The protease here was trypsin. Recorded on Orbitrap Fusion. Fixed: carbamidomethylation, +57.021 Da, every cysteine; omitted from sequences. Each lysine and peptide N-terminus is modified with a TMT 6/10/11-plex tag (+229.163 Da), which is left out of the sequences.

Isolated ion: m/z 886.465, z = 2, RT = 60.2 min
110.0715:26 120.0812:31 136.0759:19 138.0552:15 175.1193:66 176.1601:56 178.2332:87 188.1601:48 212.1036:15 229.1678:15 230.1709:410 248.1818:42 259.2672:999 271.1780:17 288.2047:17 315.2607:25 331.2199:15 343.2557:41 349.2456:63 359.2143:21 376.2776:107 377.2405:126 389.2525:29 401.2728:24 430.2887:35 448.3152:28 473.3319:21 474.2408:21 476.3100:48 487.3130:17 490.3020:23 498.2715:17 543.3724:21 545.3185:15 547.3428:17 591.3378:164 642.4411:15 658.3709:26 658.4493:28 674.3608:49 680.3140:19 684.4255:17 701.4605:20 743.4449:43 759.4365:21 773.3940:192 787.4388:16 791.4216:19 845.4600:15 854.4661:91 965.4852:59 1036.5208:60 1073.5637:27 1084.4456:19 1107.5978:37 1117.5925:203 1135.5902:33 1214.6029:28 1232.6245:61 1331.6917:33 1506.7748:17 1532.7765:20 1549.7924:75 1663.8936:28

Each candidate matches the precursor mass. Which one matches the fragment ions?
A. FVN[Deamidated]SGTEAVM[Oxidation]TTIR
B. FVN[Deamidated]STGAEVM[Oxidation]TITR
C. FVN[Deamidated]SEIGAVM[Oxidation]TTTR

A

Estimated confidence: very high
Marked peaks:
230.1709 cleaved tag
1117.5925 y11-CH4SO
591.3378 b3
377.2405 b1
854.4661 prec-CH4SO 2+
175.1193 y1
349.2456 a1
1232.6245 y12-CH4SO
1036.5208 b8
965.4852 b7
476.3100 b2
743.4449 y7-CH4SO
1107.5978 a9
1135.5902 b9
1331.6917 y13-CH4SO
120.0812 immonium F
389.2525 y3
448.3152 a2
490.3020 y4
288.2047 y2
271.1780 y2-NH3